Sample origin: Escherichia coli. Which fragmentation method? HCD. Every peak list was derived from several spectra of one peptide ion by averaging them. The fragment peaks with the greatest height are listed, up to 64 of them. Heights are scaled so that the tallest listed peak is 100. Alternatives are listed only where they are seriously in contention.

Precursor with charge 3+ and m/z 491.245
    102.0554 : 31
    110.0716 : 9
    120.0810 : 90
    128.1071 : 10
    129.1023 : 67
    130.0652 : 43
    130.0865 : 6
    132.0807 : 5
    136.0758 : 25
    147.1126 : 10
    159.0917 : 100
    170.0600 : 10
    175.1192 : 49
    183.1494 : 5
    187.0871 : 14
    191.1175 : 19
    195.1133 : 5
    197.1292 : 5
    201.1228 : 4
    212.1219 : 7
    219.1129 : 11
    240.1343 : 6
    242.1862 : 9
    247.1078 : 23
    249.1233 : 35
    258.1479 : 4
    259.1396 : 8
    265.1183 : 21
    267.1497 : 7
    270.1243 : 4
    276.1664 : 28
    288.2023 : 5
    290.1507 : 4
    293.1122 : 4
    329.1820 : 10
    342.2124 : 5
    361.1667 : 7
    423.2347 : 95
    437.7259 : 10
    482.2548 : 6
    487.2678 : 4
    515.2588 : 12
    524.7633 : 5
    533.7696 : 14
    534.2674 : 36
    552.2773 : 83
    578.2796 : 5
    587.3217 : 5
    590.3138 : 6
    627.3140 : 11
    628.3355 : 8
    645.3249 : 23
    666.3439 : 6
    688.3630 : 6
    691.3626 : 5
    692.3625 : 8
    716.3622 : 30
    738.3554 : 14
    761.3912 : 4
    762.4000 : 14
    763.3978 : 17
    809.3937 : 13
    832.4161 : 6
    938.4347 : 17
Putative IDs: {"EYLKEAWEFTR": 0.99}
Modified residues: none
Labelled peaks: 102.06 = a1+; 120.08 = F immonium; 136.08 = Y immonium; 159.09 = W immonium; 175.12 = y1+; 212.12 = y3++; 240.13 = int(KE-H2O); 242.19 = int(LK); 249.12 = int(FT); 258.15 = int(KE); 259.14 = y2-NH3+; 265.12 = a2+; 276.17 = y2+; 293.11 = b2+; 329.18 = int(KEA); 361.17 = y5-NH3++; 423.23 = y3+; 515.26 = int(KEAW); 524.76 = y8-H2O++; 533.77 = y8++; 534.27 = y4-H2O+; 552.28 = y4+; 590.31 = y9++; 645.32 = b5-H2O+; 716.36 = b6-H2O+; 738.36 = y5+; 809.39 = y6+; 938.43 = y7+